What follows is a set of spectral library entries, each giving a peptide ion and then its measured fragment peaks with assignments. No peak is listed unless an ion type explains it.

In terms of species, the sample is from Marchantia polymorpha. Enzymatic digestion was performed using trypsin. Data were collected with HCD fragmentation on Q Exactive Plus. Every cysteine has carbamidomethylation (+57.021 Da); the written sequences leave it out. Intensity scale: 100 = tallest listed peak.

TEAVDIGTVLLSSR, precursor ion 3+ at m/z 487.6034
175.118	21	y1
203.102	45	a2
231.096	36	b2
262.149	9	y2
286.139	19	internal AVD
302.134	15	b3
332.153	7	y3-NH3
349.182	56	y3
399.221	8	internal AVDI
401.201	6	b4
407.741	6	y8-H2O^2
444.255	7	y4-H2O
445.237	6	y4-NH3
462.265	100	y4
498.218	5	b5-H2O
516.227	17	b5
575.349	90	y5
629.310	6	b6
674.413	23	y6
769.366	16	b8-H2O
787.377	9	b8
814.479	20	y8-H2O
832.484	9	y8
868.435	6	b9-H2O
1042.575	11	y10-H2O
Conf.: almost certain